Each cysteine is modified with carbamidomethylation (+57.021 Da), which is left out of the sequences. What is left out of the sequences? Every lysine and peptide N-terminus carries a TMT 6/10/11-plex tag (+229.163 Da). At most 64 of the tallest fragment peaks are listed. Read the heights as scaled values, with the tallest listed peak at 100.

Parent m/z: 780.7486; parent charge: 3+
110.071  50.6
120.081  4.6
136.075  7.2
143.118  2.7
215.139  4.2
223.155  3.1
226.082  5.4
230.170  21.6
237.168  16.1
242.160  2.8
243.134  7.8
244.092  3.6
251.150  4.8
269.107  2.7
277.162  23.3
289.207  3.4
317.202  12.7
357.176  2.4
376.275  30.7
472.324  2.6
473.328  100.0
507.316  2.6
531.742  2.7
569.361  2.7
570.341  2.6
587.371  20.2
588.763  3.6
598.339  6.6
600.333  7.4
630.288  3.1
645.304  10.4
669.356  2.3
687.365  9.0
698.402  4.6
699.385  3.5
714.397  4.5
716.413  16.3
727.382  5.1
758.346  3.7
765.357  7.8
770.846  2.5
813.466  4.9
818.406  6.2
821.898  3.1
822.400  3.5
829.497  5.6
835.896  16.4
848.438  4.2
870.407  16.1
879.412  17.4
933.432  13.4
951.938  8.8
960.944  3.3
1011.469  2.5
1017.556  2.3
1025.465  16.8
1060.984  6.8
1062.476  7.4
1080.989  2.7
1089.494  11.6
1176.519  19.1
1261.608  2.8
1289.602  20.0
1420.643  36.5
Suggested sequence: ENLQVFGFQLSPEDMK
Estimated probability: 0.90
Alternatives: none
Formula: C100[13C]8H168N22[15N]2O31S | Mass error: +0.1 ppm | Share of listed intensity explained: 11% | Backbone bonds with an ion: 6 of 15 | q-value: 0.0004 | Protein match: Aldo-keto reductase family 1 member C13 (Akr1c13, Q8VC28) | Location: 279-294 | Observed mass: 2339.224 Da | Order not fixed by the main ion series: E1-Q4, F6-G7, F8-S11, P12-D14
Peak assignments:
110.071  50.6 unassigned
120.081  4.6 immonium F
136.075  7.2 unassigned
143.118  2.7 unassigned
215.139  4.2 unassigned
223.155  3.1 unassigned
226.082  5.4 unassigned
230.170  21.6 whole tag
237.168  16.1 unassigned
242.160  2.8 unassigned
243.134  7.8 unassigned
244.092  3.6 unassigned
251.150  4.8 unassigned
269.107  2.7 unassigned
277.162  23.3 unassigned
289.207  3.4 unassigned
317.202  12.7 unassigned
357.176  2.4 unassigned
376.275  30.7 y1
472.324  2.6 unassigned
473.328  100.0 unassigned
507.316  2.6 y2
531.742  2.7 unassigned
569.361  2.7 unassigned
570.341  2.6 unassigned
587.371  20.2 unassigned
588.763  3.6 unassigned
598.339  6.6 unassigned
600.333  7.4 unassigned
630.288  3.1 unassigned
645.304  10.4 unassigned
669.356  2.3 unassigned
687.365  9.0 unassigned
698.402  4.6 unassigned
699.385  3.5 unassigned
714.397  4.5 b4
716.413  16.3 unassigned
727.382  5.1 unassigned
758.346  3.7 unassigned
765.357  7.8 unassigned
770.846  2.5 unassigned
813.466  4.9 b5
818.406  6.2 unassigned
821.898  3.1 unassigned
822.400  3.5 unassigned
829.497  5.6 unassigned
835.896  16.4 unassigned
848.438  4.2 y5
870.407  16.1 unassigned
879.412  17.4 unassigned
933.432  13.4 unassigned
951.938  8.8 unassigned
960.944  3.3 unassigned
1011.469  2.5 unassigned
1017.556  2.3 b7
1025.465  16.8 unassigned
1060.984  6.8 unassigned
1062.476  7.4 unassigned
1080.989  2.7 unassigned
1089.494  11.6 unassigned
1176.519  19.1 unassigned
1261.608  2.8 unassigned
1289.602  20.0 unassigned
1420.643  36.5 unassigned
Probable co-eluting peptide: SPWSMDENLMHISYEAGILENPK/4 at m/z 780.64, with y2 473.328, y3 587.371, b3 600.333, b4 687.365, y4 716.413, b5 818.406, y5 829.497, b6 933.432, b7 1062.476, b8 1176.519, b9 1289.602, b10 1420.643

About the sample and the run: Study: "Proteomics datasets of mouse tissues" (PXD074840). Organism(s): Mus musculus. The sample: strain: C57BL/6N; sex: male and female mixed in TMT set. The proteins underwent trypsin digestion. Acquisition details: instrument Orbitrap Exploris 240, fragmentation HCD.